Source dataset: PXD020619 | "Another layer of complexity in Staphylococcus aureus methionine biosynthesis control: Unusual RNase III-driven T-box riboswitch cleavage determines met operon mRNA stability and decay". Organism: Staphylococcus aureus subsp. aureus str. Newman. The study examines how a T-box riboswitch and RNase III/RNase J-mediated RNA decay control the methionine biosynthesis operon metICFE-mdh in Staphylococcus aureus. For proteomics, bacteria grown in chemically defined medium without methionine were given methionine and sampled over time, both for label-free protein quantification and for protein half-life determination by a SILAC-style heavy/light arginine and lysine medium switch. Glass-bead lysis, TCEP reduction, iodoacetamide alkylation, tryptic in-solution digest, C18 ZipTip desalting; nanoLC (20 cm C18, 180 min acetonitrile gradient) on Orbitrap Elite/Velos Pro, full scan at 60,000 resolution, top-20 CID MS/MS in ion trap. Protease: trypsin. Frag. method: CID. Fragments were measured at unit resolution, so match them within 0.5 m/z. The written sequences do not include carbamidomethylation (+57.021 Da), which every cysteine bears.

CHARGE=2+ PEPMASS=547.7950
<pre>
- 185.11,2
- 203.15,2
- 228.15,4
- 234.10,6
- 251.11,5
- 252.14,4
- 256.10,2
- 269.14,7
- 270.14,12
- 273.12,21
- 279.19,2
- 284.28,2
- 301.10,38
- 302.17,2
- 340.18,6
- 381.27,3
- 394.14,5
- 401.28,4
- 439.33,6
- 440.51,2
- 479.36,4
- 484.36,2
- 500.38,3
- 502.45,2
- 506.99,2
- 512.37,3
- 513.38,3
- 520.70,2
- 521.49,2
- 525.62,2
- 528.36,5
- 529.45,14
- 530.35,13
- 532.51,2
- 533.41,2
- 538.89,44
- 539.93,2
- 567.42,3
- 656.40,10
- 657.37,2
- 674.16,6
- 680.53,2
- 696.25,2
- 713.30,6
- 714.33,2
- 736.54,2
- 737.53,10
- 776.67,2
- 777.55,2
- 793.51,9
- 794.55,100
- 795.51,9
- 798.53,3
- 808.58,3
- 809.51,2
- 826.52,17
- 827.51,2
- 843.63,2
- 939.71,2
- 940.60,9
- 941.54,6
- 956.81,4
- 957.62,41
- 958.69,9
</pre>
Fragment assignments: y8 794.55, prec-H2O^2+ 538.89, y9 957.62, b2 301.10, a2 273.12, b8 826.52, y7 737.53, b6 656.40, b9 or y9-NH3 940.60, y8 M+1 795.51, y9 M+1 958.69, y2 269.14, y4 439.33, b7 713.30, b3-H2O 340.18, b5 528.36, y9^2+ 479.36, a5 500.38, b8-H2O 808.58, y5 567.42, a8 798.53, b8 M+1 827.51, y8-NH3 777.55, b7 M+1 714.33, y4 M+1 440.51, b6 M+1 657.37
ID: HYGGLQGLNK(+8)
P(correct): 0.99
Modifications: a heavy SILAC label on K10
Calculated monoisotopic mass: 1093.5760 Da
Error: -0.5 ppm
Matched intensity: 71%
Cleavages seen: 7 of 9
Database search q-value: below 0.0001
Protein: 2,3-bisphosphoglycerate-dependent phosphoglycerate mutase (gpmA, A6QJQ5)
Residues: 89-98
Order taken from the database: G4-L5, N9-K10